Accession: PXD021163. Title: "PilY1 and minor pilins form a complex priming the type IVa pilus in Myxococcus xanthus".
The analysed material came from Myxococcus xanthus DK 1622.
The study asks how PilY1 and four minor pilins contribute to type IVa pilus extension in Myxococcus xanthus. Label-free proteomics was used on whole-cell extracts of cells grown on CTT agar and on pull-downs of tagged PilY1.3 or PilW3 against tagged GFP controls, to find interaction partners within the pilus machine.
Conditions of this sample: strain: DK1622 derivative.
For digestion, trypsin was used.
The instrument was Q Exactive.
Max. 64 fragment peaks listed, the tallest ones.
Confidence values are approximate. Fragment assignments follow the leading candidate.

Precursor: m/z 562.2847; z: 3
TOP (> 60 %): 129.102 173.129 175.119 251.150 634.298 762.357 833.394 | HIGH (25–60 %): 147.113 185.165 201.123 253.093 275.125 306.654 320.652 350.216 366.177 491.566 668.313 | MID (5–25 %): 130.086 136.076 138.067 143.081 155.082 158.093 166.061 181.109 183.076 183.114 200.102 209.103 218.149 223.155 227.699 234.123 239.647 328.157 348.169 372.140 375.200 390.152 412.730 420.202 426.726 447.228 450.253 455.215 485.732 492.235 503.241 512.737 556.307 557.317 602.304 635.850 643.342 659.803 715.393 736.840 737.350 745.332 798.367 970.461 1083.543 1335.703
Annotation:
y1 +R 175.119
y3 +AE 375.200
y6 +AGM 634.298
y7 +Q 762.357
y8 +A 833.394
y9 +H 970.461
y9++ 485.732
y10 +L 1083.543
y12++ +HD 668.313
y13++ +H 736.840
y13+++ 491.566
b3 +VLH 350.216
b5 +HD 602.304
b6 +L 715.393
b7++ +H 426.726
y1-NH3 158.093
y7-NH3 745.332
y12-NH3++ 659.803
a2 185.165
internal-HA-CO 181.109
internal-AQ 200.102
internal-HA 209.103
internal-LH-CO 223.155
internal-LH 251.150
internal-HD 253.093
internal-HH 275.125
internal-HDL 366.177
internal-HHD 390.152
Peptide: VLHHDLHAQAGMAER 0.99
Modified residues: none
Precursor error: +3.5 ppm
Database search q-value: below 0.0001
Observed mass: 1683.832 Da